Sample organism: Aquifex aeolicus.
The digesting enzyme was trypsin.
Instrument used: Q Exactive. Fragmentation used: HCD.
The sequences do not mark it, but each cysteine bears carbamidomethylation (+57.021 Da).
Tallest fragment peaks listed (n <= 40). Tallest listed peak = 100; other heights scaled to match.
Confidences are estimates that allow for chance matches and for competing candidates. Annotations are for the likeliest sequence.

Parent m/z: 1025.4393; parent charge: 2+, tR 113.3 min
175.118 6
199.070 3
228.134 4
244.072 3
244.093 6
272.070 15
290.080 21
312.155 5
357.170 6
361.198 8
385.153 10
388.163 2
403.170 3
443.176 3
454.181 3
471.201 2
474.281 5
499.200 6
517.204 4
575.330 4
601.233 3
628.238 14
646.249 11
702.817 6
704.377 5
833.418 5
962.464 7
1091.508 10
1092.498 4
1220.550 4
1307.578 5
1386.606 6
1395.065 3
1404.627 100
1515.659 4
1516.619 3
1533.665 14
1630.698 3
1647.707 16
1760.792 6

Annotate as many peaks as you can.
175.118  y1 +R
361.198  y2 +W
474.281  y3 +L
575.330  y4 +T
704.377  y5 +E
833.418  y6 +E
962.464  y7 +E
1091.508  y8 +E
1220.550  y9 +E
1307.578  y10 +S
1404.627  y11 +P
702.817  y11(2+)
1533.665  y12 +E
1647.707  y13 +N
1760.792  y14 +L
290.080  b2 +EC
403.170  b3 +L
517.204  b4 +N
646.249  b5 +E
1386.606  y11-H2O
1515.659  y12-H2O
1516.619  y12-NH3
1630.698  y13-NH3
272.070  b2-H2O
385.153  b3-H2O
499.200  b4-H2O
628.238  b5-H2O
228.134  LN internal
244.093  NE internal
388.163  CLN internal
443.176  EPSE internal

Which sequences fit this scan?
ECLNEPSEEEEETLWR
Match confidence: 0.99

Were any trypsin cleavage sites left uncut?
Missed sites: 0.

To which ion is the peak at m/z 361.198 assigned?
m/z 361.198: y2, the last 2 residues (WR), charge 1+.

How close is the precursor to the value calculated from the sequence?
Compared with the calculated m/z (1025.4389), the error amounts to +0.4 ppm.